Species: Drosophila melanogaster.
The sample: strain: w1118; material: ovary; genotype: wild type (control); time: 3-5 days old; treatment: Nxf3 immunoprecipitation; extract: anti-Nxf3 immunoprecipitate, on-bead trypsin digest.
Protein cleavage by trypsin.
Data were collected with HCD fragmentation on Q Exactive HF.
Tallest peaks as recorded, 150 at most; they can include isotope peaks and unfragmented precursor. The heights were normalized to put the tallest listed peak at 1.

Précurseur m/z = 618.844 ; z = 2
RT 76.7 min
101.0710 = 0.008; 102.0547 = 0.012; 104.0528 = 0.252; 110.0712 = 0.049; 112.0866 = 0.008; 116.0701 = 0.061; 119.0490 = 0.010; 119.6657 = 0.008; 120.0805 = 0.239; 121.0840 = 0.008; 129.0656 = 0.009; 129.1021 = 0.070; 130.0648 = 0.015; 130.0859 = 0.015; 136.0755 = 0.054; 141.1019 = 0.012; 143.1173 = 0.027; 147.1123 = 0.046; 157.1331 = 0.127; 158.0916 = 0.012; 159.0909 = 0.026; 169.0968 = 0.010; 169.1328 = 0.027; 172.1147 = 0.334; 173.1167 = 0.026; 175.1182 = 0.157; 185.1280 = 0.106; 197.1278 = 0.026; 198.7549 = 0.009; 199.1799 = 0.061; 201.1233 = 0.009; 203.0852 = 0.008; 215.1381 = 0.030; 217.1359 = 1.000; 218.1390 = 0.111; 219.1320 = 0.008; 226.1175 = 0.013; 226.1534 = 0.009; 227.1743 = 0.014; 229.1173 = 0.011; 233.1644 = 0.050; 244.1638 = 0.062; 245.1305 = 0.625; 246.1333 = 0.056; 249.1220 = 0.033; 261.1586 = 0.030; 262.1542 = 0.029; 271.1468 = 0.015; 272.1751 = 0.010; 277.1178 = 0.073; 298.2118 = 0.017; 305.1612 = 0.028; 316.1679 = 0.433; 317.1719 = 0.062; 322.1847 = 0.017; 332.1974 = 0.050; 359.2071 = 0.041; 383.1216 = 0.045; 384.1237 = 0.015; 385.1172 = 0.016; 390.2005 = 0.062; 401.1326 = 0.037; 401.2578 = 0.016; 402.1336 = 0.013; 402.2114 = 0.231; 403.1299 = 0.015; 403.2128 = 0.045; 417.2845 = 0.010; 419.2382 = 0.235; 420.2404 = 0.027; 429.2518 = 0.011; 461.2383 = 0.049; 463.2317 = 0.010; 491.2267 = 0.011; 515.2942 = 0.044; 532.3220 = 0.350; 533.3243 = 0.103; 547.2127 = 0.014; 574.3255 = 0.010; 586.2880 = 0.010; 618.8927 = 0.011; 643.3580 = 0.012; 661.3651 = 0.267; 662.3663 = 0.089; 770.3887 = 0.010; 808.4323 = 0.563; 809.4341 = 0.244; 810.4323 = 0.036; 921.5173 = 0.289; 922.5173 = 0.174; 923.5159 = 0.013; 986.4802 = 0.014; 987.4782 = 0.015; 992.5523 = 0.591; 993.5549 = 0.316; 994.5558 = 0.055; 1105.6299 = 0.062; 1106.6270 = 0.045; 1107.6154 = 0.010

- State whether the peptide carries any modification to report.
  No modifications to list.

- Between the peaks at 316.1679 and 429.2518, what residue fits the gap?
  Peak-to-peak difference 113.0839; matches leucine or isoleucine (L/I), residue mass 113.0841.

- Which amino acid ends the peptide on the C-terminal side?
  Arginine (R)

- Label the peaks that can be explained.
  175.1182 y1 +R | 322.1847 y2 +F | 419.2382 y3 +P | 532.3220 y4 +L | 661.3651 y5 +E | 808.4323 y6 +F | 921.5173 y7 +L | 992.5523 y8 +A | 1105.6299 y9 +L | 245.1305 b2 +ML | 316.1679 b3 +A | 429.2518 b4 +L | 158.0916 y1-NH3 | 305.1612 y2-NH3 | 402.2114 y3-NH3 | 515.2942 y4-NH3 | 643.3580 y5-H2O | 217.1359 a2 | 401.2578 a4 | 157.1331 LA-CO internal | 185.1280 LA internal | 233.1644 LF-CO internal | 249.1220 FE-CO internal | 261.1586 LF internal | 277.1178 FE internal | 298.2118 LAL internal | 332.1974 ALF internal | 390.2005 LFE internal | 461.2383 ALFE internal | 102.0547 immonium E | 104.0528 immonium M | 112.0866 immonium R-NH3 | 120.0805 immonium F | 121.0840 immonium F 13C | 218.1390 a2 13C | 246.1333 b2 13C | 317.1719 b3 13C | 403.2128 y3-NH3 13C | 420.2404 y3 13C | 533.3243 y4 13C | 662.3663 y5 13C | 809.4341 y6 13C | 810.4323 y6 13C2 | 922.5173 y7 13C | 923.5159 y7 13C2 | 993.5549 y8 13C | 994.5558 y8 13C2 | 1106.6270 y9 13C

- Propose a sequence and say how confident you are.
  * MLALFELPFR [very strong]

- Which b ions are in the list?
  b2, b3 and b4.

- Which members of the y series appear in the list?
  y1, y2, y3, y4, y5, y6, y7, y8 and y9.

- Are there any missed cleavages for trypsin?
  Count: 0.